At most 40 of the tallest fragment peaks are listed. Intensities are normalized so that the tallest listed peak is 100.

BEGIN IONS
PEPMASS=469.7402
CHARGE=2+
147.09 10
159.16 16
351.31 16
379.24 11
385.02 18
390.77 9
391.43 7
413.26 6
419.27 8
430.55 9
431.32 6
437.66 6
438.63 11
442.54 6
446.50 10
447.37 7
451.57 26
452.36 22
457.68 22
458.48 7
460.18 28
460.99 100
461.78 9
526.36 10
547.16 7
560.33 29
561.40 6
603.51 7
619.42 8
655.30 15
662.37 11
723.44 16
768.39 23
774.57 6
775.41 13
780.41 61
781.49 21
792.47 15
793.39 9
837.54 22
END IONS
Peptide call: TGGYNWLK
Confidence in the match: almost certain, 99%
Not ruled out: nothing close
Modifications: none; Theoretical neutral mass: 937.4658 Da; Bond coverage: 5 of 7; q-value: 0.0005; Neutral mass: 937.466 Da; Stretches of unproven order: N5-L7
Interpreted peaks: 147.09 y1, 560.33 y4, 723.44 y5, 780.41 y6, 390.77 y6^2, 837.54 y7, 419.27 y7^2, 379.24 b4, 792.47 b7, 662.37 b6-NH3, 774.57 b7-H2O, 775.41 b7-NH3, 460.99 p-H2O^2, 561.40 y4 13C, 781.49 y6 13C, 793.39 b7 13C

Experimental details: The study's record names Bathymodiolus thermophilus and Bathymodiolus azoricus. Peptides were generated by digestion with trypsin. Low-resolution MS/MS; allow 0.5 m/z on fragment masses.